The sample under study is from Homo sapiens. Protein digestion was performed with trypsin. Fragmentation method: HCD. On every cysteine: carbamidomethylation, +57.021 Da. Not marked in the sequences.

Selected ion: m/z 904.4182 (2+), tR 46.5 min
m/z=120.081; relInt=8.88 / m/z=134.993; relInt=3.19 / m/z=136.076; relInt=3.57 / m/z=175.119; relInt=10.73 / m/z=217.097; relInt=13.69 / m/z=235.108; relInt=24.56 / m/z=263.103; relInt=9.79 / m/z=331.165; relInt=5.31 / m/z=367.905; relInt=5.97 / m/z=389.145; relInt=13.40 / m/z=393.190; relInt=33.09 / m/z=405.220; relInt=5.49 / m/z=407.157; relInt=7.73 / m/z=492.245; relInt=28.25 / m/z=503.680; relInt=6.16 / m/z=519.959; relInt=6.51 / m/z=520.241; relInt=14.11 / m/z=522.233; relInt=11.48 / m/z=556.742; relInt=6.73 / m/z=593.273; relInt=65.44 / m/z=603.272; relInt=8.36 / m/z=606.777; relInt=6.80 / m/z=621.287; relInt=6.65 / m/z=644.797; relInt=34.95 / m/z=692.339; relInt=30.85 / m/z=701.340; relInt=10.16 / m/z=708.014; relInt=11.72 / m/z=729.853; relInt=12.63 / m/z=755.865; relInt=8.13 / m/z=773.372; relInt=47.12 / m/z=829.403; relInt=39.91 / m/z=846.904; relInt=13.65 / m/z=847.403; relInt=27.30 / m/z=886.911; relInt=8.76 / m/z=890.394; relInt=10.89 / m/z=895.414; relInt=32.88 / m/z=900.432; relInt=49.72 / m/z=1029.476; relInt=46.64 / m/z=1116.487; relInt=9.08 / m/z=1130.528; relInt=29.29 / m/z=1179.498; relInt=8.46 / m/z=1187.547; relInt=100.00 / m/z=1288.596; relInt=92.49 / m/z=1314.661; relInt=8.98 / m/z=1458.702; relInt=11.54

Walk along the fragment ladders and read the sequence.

In neutral form, the 2+ precursor at m/z 904.4182 has a mass of 1806.822 Da.

y ions in order from the C-terminus, measured from water plus a proton (19.018):
y1 175.119: +156.101 = R
y3 393.190: +218.071 = maybe A + M(+15.99), or M + S; order not shown
y4 522.233: +129.043 = E
y5 593.273: +71.040 = A
y6 692.339: +99.066 = V
y7 829.403: +137.064 = H
y8 900.432: +71.029 = A
y9 1029.476: +129.044 = E
y10 1130.528: +101.052 = T
y11 1187.547: +57.019 = G
y12 1288.596: +101.049 = T
y14 1458.702: +170.106 = maybe A + V, or G + L/I; order not shown
Intact peptide (MH+) less the final y ion: 349.13 = maybe W + Y; order not shown

The b ladder begins at 1.007 (a proton) and is read from the N-terminus:
b2 263.103: +262.096 = maybe D + F, or M + M; order not shown
b4 407.157: +144.054 = maybe G + S; order not shown
b5 520.241: +113.084 = L/I
b6 621.287: +101.046 = T
b? 1116.487: +495.200 = an unresolved gap

The complement of y 1458.702 lies 87.03 from b 263.103: S
The complement of y 1458.702 lies 57.02 from b 407.157: G

These steps get as far as (262.096 Da)SGLTGTEAHVAE(218.071 Da)R, leaving the gaps open. Each L may be isoleucine.

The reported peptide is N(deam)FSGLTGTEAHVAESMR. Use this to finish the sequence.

The gap of 262.096 is N(deam)F, calculated 262.095.
The gap of 218.071 is SM, calculated 218.073.
Its calculated mass is 1806.821 Da, and the precursor gives 1806.822.

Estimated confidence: 99%
Explained peaks:
120.081,F immonium
175.119,y1
235.108,a2
263.103,b2
389.145,b4-H2O
393.190,y3
407.157,b4
492.245,a5
520.241,b5
522.233,y4
593.273,y5
603.272,b6-H2O
621.287,b6
644.797,y12 2+
692.339,y6
701.340,y13 2+
729.853,y14 2+
773.372,y15 2+
829.403,y7
846.904,y16 2+
847.403,y16 2+ isotope
890.394,b9-H2O
895.414,parent-H2O 2+
900.432,y8
1029.476,y9
1116.487,b11
1130.528,y10
1187.547,y11
1288.596,y12
1458.702,y14